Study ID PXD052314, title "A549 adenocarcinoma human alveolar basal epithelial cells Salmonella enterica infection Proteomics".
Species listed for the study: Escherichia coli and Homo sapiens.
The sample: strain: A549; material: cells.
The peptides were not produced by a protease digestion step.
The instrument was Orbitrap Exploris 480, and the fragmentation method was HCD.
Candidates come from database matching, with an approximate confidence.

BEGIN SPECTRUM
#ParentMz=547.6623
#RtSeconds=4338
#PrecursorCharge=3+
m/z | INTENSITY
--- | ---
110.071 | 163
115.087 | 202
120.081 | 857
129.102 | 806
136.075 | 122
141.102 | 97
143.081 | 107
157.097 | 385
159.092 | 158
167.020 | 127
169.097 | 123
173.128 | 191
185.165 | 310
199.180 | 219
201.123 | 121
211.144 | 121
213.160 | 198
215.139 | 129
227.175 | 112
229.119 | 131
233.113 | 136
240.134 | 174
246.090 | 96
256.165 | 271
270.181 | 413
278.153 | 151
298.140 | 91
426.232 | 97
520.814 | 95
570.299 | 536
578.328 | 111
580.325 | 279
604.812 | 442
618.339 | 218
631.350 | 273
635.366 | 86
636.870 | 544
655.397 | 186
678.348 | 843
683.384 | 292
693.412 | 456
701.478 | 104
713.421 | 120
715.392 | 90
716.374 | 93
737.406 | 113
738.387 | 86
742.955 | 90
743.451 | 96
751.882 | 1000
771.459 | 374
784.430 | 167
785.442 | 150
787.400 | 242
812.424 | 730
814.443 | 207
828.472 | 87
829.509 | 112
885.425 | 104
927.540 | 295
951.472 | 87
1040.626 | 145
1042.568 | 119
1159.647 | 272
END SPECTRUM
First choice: VGVLLGSWQKKVLDV (confident)
Precursor mass error: -0.6 ppm
From protein: 26S proteasome non-ATPase regulatory subunit 7 (PSMD7, P51665)
Position in protein: 36-50
Organism: Homo sapiens
Neutral mass: 1639.965 Da
Stretches of unproven order: G6-W8, Q9-L13, D14-V15
Ions assigned:
  233.113 y2
  829.509 y7
  1159.647 y10
  580.325 y10++
  636.870 y11++
  693.412 y12++
  771.459 y14++
  157.097 b2
  256.165 b3
  129.102 a2
  270.181 internal GVL
  159.092 imm. W